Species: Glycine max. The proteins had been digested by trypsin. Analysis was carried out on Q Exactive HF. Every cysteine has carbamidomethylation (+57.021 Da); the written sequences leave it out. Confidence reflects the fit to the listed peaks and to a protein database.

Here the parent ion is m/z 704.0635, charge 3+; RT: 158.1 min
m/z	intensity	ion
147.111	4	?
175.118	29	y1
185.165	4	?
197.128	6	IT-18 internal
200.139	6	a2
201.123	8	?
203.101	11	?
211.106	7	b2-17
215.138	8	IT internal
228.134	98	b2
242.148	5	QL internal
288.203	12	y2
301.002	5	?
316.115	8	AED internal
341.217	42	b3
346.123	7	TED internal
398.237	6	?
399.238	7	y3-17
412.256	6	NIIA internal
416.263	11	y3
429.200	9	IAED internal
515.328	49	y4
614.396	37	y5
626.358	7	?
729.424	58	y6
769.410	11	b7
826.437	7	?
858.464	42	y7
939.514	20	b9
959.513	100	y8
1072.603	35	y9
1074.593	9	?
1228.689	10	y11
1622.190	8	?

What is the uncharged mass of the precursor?
2109.169 Da, where the mass equals 3 times (m/z − 1.00728).

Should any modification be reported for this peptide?
Nope.

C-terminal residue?
Arginine [R].

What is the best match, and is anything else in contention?
  INIIAEDLGVITEDVVQLR, probability 99%

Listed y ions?
y1, y2, y3, y4, y5, y6, y7, y8, y9 and y11.